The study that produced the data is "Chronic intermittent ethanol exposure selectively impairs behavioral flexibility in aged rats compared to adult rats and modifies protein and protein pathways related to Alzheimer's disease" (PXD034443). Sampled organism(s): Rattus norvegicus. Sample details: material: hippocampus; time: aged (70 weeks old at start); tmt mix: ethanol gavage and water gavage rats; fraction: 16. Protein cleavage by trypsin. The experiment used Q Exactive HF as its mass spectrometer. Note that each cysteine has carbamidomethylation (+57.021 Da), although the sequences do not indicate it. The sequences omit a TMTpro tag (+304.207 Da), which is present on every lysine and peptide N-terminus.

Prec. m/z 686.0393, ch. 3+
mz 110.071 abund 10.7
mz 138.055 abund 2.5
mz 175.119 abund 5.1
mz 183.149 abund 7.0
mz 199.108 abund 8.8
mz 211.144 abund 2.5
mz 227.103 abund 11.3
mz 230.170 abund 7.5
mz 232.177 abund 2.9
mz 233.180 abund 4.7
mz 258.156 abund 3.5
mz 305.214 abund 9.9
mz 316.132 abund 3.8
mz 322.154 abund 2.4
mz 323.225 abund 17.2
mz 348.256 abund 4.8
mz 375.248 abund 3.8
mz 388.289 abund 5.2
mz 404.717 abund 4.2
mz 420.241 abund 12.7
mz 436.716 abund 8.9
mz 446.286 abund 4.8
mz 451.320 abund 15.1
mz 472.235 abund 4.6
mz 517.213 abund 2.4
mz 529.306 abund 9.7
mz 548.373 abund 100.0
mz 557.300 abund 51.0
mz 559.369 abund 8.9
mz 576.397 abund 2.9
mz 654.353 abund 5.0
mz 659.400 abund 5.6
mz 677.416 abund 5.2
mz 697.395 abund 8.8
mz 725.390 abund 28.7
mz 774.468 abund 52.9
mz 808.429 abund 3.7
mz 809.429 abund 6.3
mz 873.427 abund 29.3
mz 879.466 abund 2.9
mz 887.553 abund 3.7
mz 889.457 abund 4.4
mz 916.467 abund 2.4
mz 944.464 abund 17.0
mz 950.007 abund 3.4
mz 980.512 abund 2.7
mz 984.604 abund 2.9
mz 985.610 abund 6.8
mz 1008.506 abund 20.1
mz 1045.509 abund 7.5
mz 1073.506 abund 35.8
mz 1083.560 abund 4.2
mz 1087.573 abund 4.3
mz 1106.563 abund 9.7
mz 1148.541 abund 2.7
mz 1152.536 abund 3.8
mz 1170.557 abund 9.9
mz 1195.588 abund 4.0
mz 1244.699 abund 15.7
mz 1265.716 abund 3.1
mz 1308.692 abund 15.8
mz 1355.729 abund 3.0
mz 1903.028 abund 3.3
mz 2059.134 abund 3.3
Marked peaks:
548.373	y2
774.468	y4
557.300	b2
725.390	b4
1008.506	b7-CH4SO
451.320	y1
420.241	b1
227.103	internal EP
110.071	immonium H
305.214	cleaved tag
529.306	a2
436.716	b5 2+
199.108	internal EP-CO
697.395	a4
183.149	internal PL-CO
659.400	y3-H2O
677.416	y3
654.353	b3
472.235	b6 2+
316.132	internal PAM(+15.99)
808.429	b5-CH4SO
887.553	y5
984.604	y6
879.466	b6-CH4SO
211.144	internal PL
Assignment: DHPAM(+15.99)AEPLPEPK (very high, 99%)
Modified residues: oxidation on M5
Error: +0.2 ppm
Intensity explained: 58%
Bonds covered: 12 of 12
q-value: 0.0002
From protein: Ras/Rap GTPase-activating protein SynGAP (Syngap1, Q9QUH6)
Taxon: Rattus norvegicus